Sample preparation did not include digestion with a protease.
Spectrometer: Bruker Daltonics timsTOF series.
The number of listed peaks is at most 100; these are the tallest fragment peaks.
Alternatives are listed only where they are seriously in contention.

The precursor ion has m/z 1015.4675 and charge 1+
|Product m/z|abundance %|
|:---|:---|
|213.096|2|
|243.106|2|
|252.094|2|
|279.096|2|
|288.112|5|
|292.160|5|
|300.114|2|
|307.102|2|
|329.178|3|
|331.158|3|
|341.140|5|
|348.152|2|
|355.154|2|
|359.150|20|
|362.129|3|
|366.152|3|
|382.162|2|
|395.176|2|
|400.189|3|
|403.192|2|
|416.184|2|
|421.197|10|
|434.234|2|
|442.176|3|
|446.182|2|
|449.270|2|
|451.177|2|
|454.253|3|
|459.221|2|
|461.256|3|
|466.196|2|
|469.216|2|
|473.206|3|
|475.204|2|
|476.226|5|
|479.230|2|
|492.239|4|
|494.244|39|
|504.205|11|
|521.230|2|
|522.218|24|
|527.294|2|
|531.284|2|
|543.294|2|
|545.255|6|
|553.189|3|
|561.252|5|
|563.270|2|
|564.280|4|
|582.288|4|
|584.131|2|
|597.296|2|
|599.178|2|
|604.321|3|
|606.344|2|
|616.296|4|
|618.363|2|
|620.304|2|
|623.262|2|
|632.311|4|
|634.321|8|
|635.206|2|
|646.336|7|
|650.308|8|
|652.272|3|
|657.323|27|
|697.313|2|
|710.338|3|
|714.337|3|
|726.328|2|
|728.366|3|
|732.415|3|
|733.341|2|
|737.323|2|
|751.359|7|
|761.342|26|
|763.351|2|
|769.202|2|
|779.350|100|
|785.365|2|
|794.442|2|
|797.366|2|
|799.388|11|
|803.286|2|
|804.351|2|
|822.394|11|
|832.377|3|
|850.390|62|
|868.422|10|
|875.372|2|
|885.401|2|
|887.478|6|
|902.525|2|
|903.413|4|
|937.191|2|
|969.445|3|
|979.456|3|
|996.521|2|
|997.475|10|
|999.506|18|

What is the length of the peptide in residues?
It has 9 residues.

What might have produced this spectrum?
SEAAYKEAF, 99%

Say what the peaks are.
| m/z | ion |
|---|---|
| 779.35 | b7 |
| 850.39 | b8 |
| 494.24 | y4 |
| 657.32 | y5 |
| 761.34 | b7-18 |
| 522.22 | b5 |
| 359.15 | b4 |
| 822.39 | a8 |
| 799.39 | y7 |
| 504.21 | b5-18 |
| 421.20 | YKE internal |
| 997.48 | p-18 |
| 650.31 | b6 |
| 751.36 | a7 |
| 341.14 | b4-18 |
| 288.11 | b3 |
| 292.16 | YK internal |
| 632.31 | b6-18 |
| 492.24 | AYKE internal |
| 331.16 | a4 |
| 728.37 | y6 |
| 710.34 | y6-18 |
| 832.38 | b8-18 |
| 329.18 | KEA internal |
| 366.15 | y3 |
| 403.19 | YKE-18 internal |
| 434.23 | AAYK internal |
| 348.15 | y3-18 |

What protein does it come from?
14-3-3 protein eta (YWHAH, Q04917), residues 150 to 158.

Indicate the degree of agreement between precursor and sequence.
Using the theoretical m/z of 1015.4731, one obtains an error of -5.5 ppm.